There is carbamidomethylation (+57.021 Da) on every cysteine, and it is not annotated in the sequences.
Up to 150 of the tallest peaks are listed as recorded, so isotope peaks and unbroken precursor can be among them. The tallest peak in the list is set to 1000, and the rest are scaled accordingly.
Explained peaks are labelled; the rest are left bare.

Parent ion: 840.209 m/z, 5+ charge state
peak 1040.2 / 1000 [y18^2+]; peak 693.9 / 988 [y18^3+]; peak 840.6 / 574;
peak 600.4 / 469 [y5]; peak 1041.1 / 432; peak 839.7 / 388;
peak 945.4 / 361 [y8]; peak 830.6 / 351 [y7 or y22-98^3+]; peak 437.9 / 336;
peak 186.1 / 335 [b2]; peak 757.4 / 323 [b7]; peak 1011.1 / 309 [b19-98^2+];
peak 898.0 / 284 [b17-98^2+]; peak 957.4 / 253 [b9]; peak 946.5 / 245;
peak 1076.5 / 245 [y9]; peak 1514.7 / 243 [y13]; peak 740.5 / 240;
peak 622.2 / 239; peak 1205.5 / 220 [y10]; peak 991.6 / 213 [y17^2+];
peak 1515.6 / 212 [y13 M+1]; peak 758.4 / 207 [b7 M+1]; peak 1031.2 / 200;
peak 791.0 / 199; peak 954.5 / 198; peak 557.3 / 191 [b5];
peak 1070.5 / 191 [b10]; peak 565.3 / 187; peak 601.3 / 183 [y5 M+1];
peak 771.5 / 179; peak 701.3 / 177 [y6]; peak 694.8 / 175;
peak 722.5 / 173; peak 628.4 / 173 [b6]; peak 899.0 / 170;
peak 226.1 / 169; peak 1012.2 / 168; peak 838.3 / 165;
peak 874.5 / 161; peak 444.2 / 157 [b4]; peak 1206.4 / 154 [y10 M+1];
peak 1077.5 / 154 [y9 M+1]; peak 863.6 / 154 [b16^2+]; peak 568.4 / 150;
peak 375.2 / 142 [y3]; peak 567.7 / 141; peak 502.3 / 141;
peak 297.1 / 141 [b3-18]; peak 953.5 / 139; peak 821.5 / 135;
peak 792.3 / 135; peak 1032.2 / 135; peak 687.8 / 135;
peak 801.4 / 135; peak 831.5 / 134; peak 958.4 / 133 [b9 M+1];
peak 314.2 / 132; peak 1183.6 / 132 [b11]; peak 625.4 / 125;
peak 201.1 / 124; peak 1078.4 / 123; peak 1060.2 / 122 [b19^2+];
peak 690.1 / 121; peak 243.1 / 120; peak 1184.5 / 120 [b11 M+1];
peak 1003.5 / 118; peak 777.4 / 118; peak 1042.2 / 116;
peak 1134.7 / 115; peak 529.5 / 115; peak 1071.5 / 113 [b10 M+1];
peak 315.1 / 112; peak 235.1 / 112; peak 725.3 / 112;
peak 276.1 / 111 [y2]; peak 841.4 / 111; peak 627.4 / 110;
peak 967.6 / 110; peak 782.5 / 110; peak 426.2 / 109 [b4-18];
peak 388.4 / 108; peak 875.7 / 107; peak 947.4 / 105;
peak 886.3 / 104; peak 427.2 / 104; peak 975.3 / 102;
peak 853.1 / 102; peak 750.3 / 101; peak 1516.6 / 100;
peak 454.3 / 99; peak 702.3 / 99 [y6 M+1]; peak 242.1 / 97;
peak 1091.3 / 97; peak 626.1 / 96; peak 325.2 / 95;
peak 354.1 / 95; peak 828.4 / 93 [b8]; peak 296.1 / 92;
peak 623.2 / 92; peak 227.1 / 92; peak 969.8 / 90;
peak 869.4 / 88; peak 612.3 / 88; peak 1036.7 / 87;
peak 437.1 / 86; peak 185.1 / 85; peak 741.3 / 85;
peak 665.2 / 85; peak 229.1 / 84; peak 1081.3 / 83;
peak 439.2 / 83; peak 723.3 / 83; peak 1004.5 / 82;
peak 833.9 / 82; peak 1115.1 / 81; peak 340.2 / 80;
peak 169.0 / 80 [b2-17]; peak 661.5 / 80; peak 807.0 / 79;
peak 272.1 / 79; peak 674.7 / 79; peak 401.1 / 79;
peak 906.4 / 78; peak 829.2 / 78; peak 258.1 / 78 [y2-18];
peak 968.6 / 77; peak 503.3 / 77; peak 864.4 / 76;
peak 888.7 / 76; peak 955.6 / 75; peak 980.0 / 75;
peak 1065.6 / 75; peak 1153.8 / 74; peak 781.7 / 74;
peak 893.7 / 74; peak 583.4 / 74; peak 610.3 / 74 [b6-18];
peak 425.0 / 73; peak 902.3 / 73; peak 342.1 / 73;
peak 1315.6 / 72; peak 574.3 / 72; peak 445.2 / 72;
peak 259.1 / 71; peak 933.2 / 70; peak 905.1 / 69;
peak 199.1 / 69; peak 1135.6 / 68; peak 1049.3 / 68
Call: GKEELAEAEIIKDSPDS(ph)PEPPNKKPLVEMDETPQVEK
Chance of being right: 0.55
Runners-up: GKEELAEAEIIKDS(ph)PDSPEPPNKKPLVEMDETPQVEK (0.45)

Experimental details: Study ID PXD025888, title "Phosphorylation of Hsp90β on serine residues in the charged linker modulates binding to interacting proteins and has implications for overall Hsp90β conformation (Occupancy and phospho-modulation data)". The biological material was derived from Homo sapiens. Which instrument? Orbitrap Fusion. Fragment m/z values are accurate only to about 0.5.